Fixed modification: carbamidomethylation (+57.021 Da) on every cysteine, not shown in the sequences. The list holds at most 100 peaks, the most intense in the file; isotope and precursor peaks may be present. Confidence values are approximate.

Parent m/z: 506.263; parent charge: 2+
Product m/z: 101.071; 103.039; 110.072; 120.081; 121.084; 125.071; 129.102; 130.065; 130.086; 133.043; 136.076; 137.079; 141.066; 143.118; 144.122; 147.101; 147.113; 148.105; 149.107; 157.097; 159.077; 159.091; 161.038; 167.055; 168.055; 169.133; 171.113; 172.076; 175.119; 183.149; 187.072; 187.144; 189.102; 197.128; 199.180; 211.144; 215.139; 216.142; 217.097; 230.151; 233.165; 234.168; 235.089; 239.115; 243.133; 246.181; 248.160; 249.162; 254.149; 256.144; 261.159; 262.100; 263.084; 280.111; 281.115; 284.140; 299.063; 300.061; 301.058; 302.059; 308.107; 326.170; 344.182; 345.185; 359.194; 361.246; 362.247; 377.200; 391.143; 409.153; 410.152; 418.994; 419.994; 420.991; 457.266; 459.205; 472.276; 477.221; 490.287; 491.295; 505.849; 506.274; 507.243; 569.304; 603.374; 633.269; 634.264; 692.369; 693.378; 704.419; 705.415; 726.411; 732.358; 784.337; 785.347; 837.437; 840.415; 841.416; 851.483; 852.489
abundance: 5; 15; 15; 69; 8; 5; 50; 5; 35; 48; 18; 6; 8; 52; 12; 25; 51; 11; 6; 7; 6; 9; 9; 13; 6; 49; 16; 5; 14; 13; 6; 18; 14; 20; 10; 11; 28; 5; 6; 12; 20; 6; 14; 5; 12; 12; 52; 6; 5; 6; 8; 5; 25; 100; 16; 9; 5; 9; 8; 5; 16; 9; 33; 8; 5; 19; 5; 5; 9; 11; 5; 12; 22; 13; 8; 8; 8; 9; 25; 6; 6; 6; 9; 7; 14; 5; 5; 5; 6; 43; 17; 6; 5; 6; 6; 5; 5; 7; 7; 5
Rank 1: CFTIEITK
Assignment confidence: 0.99
Modifications: only the fixed ones
Elemental formula: C45H74N10O14S
Cleavages seen: 7 of 7
Source protein: Dynein-1-beta heavy chain, flagellar inner arm I1 complex (DHC10, Q9MBF8)
Residues: 2869-2876
Species: Chlamydomonas reinhardtii
Neutral mass: 1010.511 Da
Fragment matches: 147.113 y1 +K, 248.160 y2 +T, 361.246 y3 +I, 490.287 y4 +E, 603.374 y5 +I, 704.419 y6 +T, 851.483 y7 +F, 308.107 b2 +CF, 409.153 b3 +T, 129.102 y1-H2O, 130.086 y1-NH3, 230.151 y2-H2O, 472.276 y4-H2O, 391.143 b3-H2O, 633.269 b5-H2O, 133.043 a1, 280.111 a2, 326.170 internal-TIE-H2O, 344.182 internal-TIE, 457.266 internal-TIEI, 120.081 imm. F, 121.084 imm. F 13C, 249.162 y2 13C, 281.115 a2 13C, 345.185 internal-TIE 13C, 362.247 y3 13C, 410.152 b3 13C, 491.295 y4 13C, 852.489 y7 13C

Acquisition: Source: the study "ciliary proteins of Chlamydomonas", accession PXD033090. The specimen is from Chlamydomonas reinhardtii. The sample: strain: 21gr (CC-1690, mt+); genotype: wild type; material: cilia. The proteins underwent trypsin digestion. Instrument: Q Exactive HF; fragmentation: HCD.